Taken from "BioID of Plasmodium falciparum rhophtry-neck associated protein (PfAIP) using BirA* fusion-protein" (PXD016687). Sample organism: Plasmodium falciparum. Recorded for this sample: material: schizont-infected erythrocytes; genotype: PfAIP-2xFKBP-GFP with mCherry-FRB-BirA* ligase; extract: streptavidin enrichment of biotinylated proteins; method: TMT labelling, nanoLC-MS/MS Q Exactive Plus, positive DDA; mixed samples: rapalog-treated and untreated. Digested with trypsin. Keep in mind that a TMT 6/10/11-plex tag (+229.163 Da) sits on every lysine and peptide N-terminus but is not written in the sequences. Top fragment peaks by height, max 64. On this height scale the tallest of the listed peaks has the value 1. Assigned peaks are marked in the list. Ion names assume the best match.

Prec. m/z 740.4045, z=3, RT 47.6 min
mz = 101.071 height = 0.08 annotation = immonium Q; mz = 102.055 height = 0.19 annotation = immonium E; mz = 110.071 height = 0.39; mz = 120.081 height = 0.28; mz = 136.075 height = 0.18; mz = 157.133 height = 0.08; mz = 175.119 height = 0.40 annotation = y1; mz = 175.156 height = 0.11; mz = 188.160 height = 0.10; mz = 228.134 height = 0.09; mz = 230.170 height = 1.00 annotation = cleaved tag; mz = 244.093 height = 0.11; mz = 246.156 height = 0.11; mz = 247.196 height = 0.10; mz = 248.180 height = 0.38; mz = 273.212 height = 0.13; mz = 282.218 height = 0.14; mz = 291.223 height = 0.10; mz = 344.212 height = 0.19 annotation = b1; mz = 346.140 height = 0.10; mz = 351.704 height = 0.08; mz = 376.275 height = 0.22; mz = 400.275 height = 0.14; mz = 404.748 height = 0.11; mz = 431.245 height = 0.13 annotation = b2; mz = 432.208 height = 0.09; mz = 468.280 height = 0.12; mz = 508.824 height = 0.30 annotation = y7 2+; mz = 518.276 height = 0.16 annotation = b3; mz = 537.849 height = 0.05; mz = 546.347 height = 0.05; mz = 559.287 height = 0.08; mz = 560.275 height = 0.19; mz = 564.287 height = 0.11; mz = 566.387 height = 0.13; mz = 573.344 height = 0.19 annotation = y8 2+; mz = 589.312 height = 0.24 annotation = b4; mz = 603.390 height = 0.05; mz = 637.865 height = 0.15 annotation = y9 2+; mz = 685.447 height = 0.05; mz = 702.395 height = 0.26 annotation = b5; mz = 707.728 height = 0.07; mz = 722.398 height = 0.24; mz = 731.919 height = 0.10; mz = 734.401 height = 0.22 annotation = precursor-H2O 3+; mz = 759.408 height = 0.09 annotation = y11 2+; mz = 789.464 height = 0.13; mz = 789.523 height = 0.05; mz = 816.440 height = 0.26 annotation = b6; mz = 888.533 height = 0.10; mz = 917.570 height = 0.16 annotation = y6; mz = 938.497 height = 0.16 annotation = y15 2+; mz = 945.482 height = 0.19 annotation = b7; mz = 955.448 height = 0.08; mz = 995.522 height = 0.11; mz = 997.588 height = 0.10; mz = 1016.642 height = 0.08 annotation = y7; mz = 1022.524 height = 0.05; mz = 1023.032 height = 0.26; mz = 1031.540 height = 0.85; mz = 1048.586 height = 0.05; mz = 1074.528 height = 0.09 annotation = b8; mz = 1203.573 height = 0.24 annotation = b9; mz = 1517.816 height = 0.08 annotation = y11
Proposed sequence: NSSALNEEQ[Deamidated]VQSGIKR (99%)
Monoisotopic mass: 2218.1959 Da | Intensity explained: 45% | Order not fixed by the main ion series: Q11-K15